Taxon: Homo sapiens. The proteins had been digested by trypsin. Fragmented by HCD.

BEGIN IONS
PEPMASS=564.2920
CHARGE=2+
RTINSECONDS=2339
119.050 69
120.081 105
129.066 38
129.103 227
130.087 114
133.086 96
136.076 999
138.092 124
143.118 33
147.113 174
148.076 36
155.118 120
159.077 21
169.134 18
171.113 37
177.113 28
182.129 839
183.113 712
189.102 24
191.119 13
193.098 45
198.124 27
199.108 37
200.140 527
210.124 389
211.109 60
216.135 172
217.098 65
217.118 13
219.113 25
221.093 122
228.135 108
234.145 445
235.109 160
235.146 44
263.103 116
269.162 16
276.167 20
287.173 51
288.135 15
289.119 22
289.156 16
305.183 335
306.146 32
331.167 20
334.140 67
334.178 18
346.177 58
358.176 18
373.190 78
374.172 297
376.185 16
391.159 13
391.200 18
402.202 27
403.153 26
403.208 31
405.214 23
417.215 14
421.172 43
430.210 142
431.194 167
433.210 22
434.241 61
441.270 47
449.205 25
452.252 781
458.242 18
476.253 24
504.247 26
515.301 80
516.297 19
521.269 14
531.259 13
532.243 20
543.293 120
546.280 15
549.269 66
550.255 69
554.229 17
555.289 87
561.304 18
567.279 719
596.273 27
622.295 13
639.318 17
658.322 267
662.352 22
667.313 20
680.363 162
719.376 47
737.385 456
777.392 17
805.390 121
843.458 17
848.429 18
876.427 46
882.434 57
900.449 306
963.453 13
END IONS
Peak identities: 136.076 -> Imm-Y; 452.252 -> y4; 567.279 -> y5; 200.140 -> a2; 737.385 -> y7; 234.145 -> y2; 210.124 -> b2-H2O; 305.183 -> y3; 900.449 -> y8; 374.172 -> b3-NH3; 658.322 -> b6-H2O; 129.103 -> y1-H2O; 147.113 -> y1; 216.135 -> y2-H2O; 431.194 -> b4-NH3; 680.363 -> y6; 235.109 -> int(N(deam)F-CO); 430.210 -> b4-H2O; 221.093 -> int(YG); 805.390 -> b7-H2O; 543.293 -> b5-H2O; 263.103 -> int(N(deam)F); 130.087 -> y1-NH3; 228.135 -> b2; 120.081 -> Imm-F; 555.289 -> precursor-H2O^2; 373.190 -> b3-H2O; 550.255 -> y5-NH3; 334.140 -> int(N(deam)FA); 549.269 -> y5-H2O; 434.241 -> y4-H2O; 211.109 -> b2-NH3; 882.434 -> y8-H2O; 287.173 -> y3-H2O; 719.376 -> y7-H2O; 876.427 -> b8-H2O; 193.098 -> int(YG-CO); 421.172 -> int(N(deam)FAS); 171.113 -> int(GL); 143.118 -> int(GL-CO); 306.146 -> int(FAS); 449.205 -> int(YGLN(deam)); 219.113 -> int(FA); 662.352 -> y6-H2O; 433.210 -> int(GLN(deam)F); 159.077 -> int(AS); 334.178 -> int(YGL); 391.200 -> b3; 561.304 -> b5; 376.185 -> int(LN(deam)F); 288.135 -> int(FAS-H2O); 191.119 -> int(FA-CO); 963.453 -> b9-H2O; 217.118 -> y2-NH3
Candidate sequences:
- QVYGLN(deam)FASK, probability 0.99
Mods: deamidation on N6
Monoisotopic mass: 1126.5659 Da
Mass error: +3.2 ppm
Bonds covered: 8 of 9
Source protein: Ena/VASP-like protein (EVL, Q9UI08)
Position in protein: 86-95
Measured neutral mass: 1126.569 Da
Residues the ladder does not order: Q1-V2